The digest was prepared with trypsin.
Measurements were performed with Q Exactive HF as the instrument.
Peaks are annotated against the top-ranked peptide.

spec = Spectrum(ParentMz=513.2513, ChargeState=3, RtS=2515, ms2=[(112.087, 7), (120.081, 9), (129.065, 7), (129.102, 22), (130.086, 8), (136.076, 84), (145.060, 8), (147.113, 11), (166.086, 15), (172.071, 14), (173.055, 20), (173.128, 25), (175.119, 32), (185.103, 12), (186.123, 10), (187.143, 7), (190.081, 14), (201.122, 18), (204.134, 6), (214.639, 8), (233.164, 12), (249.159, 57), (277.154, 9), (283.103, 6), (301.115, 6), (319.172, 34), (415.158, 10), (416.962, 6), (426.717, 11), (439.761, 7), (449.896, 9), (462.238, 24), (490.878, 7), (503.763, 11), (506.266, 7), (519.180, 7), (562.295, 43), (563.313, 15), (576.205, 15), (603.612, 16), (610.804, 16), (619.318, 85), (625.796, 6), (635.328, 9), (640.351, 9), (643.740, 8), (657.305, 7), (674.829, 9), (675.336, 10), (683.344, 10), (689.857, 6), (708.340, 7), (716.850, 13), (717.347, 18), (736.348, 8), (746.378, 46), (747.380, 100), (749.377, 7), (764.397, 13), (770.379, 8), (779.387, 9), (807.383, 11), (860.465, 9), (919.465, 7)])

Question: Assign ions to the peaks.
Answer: [(619.318, "y11(2+)"), (136.076, "Y immonium"), (562.295, "y10(2+)"), (319.172, "y3"), (175.119, "y1"), (462.238, "y8(2+)"), (173.055, "b2"), (610.804, "y11-NH3(2+)"), (426.717, "y7(2+)"), (503.763, "y9-H2O(2+)"), (683.344, "y12(2+)"), (675.336, "y12-NH3(2+)+i"), (415.158, "b4"), (674.829, "y12-NH3(2+)"), (145.060, "a2"), (112.087, "R-NH3 immonium"), (301.115, "b3"), (283.103, "b3-H2O")]

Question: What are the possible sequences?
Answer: DGQNVTAYRVDGSR (confidence 99%)